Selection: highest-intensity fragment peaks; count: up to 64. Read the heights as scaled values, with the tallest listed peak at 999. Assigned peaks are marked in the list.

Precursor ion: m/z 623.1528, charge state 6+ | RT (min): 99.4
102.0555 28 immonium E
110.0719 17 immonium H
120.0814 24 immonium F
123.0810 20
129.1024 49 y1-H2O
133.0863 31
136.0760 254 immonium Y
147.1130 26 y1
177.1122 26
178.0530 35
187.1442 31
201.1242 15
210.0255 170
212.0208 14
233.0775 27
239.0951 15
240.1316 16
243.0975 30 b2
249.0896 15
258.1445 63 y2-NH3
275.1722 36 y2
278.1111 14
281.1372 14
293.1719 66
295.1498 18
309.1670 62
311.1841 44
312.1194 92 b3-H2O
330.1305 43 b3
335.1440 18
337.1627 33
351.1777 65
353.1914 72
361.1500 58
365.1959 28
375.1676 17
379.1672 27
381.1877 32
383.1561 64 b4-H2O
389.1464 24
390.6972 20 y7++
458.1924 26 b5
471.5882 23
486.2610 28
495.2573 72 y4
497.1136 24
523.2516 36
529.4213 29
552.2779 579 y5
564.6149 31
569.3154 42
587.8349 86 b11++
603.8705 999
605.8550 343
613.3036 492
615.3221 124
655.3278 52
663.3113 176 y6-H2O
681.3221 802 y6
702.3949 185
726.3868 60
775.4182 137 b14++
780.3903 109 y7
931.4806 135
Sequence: [+42.0106]-AESAGKPLKHLEFVHTYAHKFASGAAYVEGGYQK
Posterior probability: 90%
Next best: nothing close
Mods: acetylation on the N-terminus
Molecular formula: C172H253N45O49
Monoisotopic mass: 3732.8689 Da
Precursor error: +1.1 ppm
Explained intensity: 43%
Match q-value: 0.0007
Measured neutral mass: 3732.873 Da
Residues the ladder does not order: A1-E2, A4-G5, K6-L11, E12-V14, H15-Y27, G31-Y32

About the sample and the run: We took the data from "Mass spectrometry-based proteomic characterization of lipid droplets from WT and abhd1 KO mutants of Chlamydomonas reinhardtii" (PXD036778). Sample source (organism): Chlamydomonas reinhardtii. Lipid droplets were isolated from nitrogen-starved Chlamydomonas reinhardtii wild type and two abhd1 insertional knockout mutants. Label-free proteomics compares the LD protein composition between the mutants and wild type, with three replicates each. Sample details: material: isolated lipid droplets; treatment: nitrogen starvation; genotype: abhd1-2 knockout. Digested with trypsin. The mass spectrometer was Q Exactive HF.